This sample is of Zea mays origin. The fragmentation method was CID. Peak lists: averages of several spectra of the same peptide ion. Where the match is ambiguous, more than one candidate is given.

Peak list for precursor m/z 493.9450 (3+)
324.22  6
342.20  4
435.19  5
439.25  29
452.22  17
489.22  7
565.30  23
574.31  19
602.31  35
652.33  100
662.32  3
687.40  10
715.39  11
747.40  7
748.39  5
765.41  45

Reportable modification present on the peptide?
Nope.

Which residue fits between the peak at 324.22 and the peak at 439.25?
For a gap of 115.03, the match is aspartate (D), with residue mass 115.03.

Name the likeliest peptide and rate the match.
#1 PLLDYLLSLNYR (99%)

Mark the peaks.
y5+ = 652.33 | y6+ = 765.41 | b5+ = 602.31 | b4+ = 439.25 | y4+ = 565.30 | a5+ = 574.31 | y3+ = 452.22 | b6+ = 715.39 | a6+ = 687.40 | y6-H2O+ = 747.40 | b3+ = 324.22 | y6-NH3+ = 748.39 | y3-NH3+ = 435.19 | internal-LLD = 342.20